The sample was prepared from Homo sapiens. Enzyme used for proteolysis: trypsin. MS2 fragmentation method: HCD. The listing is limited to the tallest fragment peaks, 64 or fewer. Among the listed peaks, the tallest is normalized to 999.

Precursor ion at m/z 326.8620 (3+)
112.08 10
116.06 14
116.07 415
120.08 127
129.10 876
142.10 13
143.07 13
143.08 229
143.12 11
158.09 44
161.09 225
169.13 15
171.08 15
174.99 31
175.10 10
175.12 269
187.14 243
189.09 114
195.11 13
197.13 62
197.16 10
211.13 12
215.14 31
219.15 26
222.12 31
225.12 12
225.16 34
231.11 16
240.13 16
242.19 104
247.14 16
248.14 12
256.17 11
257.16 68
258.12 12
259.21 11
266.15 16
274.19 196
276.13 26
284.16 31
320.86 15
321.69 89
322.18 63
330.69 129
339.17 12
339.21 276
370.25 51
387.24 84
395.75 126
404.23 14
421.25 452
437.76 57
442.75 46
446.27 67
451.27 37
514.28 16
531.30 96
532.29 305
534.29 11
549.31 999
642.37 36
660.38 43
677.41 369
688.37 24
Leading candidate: STLKQFVR [99%]
Mods: none
Formula: C44H75N13O12
Share of listed intensity explained: 69%
Backbone bonds with an ion: 7 of 7
Protein match: Carnosine N-methyltransferase (CARNMT1, Q8N4J0)
Position in protein: 160-167
Species: Homo sapiens
Neutral mass: 977.564 Da
Order taken from the database: none
What each peak is: [(175.12, "y1"), (274.19, "y2"), (421.25, "y3"), (211.13, "y3 2+"), (549.31, "y4"), (677.41, "y5"), (339.21, "y5 2+"), (395.75, "y6 2+"), (446.27, "y7 2+"), (189.09, "b2"), (158.09, "y1-NH3"), (257.16, "y2-NH3"), (404.23, "y3-NH3"), (531.30, "y4-H2O"), (532.29, "y4-NH3"), (660.38, "y5-NH3"), (330.69, "y5-NH3 2+"), (387.24, "y6-NH3 2+"), (437.76, "y7-NH3 2+"), (171.08, "b2-H2O"), (284.16, "b3-H2O"), (161.09, "a2"), (320.86, "precursor-H2O 3+"), (187.14, "internal TL-CO"), (197.13, "internal TL-H2O"), (215.14, "internal TL"), (219.15, "internal FV-CO"), (242.19, "internal LK"), (247.14, "internal FV"), (248.14, "internal QF-CO"), (276.13, "internal QF"), (370.25, "internal LKQ"), (120.08, "imm(F)")]